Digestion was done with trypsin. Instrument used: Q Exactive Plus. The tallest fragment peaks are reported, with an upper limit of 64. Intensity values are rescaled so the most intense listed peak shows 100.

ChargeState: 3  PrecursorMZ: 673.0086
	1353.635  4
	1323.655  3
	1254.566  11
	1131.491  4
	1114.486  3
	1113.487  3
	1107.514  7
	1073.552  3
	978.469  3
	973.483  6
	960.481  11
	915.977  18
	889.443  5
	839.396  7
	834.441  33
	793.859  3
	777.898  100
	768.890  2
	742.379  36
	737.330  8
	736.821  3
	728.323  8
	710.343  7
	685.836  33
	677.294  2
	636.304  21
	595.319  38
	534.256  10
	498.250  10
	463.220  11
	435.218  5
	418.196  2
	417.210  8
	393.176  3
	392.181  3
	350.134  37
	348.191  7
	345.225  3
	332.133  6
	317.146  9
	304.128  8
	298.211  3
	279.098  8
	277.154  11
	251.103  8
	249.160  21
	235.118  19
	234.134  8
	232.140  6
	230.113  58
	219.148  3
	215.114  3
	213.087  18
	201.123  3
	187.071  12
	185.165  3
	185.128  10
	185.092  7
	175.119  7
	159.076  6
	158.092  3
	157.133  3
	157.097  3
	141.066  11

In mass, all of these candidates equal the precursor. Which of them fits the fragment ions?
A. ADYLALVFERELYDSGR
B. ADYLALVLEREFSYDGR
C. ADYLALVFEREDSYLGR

C, namely ADYLALVFEREDSYLGR. Matched b and y ions stand at 16 for A, 13 for B and 18 for C.

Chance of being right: 99%
Peak labels: internal LA-CO 157.133; y1-NH3 158.092; a2 159.076; y1 175.119; internal LA 185.128; b2 187.071; y2-NH3 215.114; y2 232.140; internal YL-CO 249.160; internal SY 251.103; internal YL 277.154; internal DY 279.098; internal LAL 298.211; y3 345.225; internal YLA 348.191; b3 350.134; internal DYL 392.181; b4 463.220; y8++ 498.250; b5 534.256; y5 595.319; y10++ 636.304; y11++ 685.836; y6 710.343; y12++ 742.379; y13-H2O++ 768.890; y13++ 777.898; y14++ 834.441; y7 839.396; y15++ 915.977; y16++ 973.483; y8-NH3 978.469; y9-NH3 1107.514; y10-NH3 1254.566; y11-NH3 1353.635